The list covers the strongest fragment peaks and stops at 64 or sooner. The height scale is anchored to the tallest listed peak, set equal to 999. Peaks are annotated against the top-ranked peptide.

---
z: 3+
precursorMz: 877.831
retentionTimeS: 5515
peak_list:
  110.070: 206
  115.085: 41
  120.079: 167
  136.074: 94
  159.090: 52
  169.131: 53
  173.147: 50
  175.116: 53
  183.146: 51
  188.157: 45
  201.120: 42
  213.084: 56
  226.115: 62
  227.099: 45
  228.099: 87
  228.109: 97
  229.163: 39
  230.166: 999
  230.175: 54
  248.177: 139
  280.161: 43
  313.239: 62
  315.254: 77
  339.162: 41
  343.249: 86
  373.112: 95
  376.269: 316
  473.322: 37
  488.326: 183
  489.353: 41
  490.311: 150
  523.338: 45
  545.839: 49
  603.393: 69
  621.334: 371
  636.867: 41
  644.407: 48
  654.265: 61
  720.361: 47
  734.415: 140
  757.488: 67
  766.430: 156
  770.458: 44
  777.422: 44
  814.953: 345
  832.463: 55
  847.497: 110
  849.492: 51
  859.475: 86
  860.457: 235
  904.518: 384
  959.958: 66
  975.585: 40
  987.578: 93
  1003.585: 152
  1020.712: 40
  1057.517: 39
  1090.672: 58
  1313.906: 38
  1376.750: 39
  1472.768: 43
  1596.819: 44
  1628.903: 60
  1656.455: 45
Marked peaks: y1 (376.269); y4^2+ (488.326); y5 (1090.672); y5^2+ (545.839); y10^2+ (766.430); y11 (1628.903); y11^2+ (814.953); b1 (343.249); b3 (621.334); b4 (734.415); b5 (847.497); b6 (904.518); b7 (1003.585); a1 (315.254); a7 (975.585); PGA internal (226.115); immonium Y (136.074); tag ion (230.166)
Possible identities:
#1 (tmt)-LYDILGVPPGASEN(deam)ELK(tmt)K(tmt): good
Share of listed intensity explained: 54%
Bond coverage: 10 of 17
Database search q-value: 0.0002
Source protein: DnaJ homolog subfamily A member 2 (Dnaja2, Q9QYJ0)
Species: Mus musculus
Residues whose order the peaks leave open: Y2-D3, P9-E13, E15-K17

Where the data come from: The sample under study is from Mus musculus. Recorded for this sample: run type: fraction series; material: striatum; mixed conditions: vehicle + L-dopa and sitagliptin + L-dopa; fraction: fraction 09. Digestion of the proteins employed trypsin. These are HCD spectra acquired on Orbitrap Exploris 240.